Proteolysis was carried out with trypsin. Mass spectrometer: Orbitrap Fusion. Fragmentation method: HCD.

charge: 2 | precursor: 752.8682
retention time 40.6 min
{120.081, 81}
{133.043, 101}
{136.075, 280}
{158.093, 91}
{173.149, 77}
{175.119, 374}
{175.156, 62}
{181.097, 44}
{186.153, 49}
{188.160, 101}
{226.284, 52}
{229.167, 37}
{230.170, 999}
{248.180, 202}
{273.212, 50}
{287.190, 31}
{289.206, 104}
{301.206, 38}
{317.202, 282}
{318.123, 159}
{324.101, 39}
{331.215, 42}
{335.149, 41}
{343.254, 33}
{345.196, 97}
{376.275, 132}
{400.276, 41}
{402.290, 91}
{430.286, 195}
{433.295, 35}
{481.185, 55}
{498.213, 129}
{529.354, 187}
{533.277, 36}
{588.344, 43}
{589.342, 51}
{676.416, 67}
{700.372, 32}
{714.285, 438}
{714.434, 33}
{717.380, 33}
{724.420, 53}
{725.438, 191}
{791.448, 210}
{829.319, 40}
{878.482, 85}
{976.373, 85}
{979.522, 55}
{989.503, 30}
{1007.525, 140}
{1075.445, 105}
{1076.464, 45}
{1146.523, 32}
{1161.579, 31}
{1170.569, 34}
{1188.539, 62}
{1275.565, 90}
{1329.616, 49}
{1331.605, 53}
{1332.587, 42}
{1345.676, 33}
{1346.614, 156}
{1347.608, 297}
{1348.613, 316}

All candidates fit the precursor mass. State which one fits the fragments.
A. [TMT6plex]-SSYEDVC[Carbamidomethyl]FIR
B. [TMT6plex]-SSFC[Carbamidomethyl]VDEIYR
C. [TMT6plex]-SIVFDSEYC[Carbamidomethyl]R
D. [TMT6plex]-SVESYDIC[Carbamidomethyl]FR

The answer is C.

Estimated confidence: 99%
Matched peaks: 120.081: imm(F), 133.043: imm(C(cam)), 136.075: imm(Y), 158.093: y1-NH3, 175.119: y1, 230.170: intact tag, 289.206: a1, 317.202: b1, 318.123: y2-NH3, 324.101: internal-YC[Carbamidomethyl], 335.149: y2, 402.290: a2, 430.286: b2, 481.185: y3-NH3, 498.213: y3, 529.354: b3, 676.416: b4, 714.285: y5, 791.448: b5, 829.319: y6, 878.482: b6, 976.373: y7, 979.522: a7, 989.503: b7-H2O, 1007.525: b7, 1075.445: y8, 1188.539: y9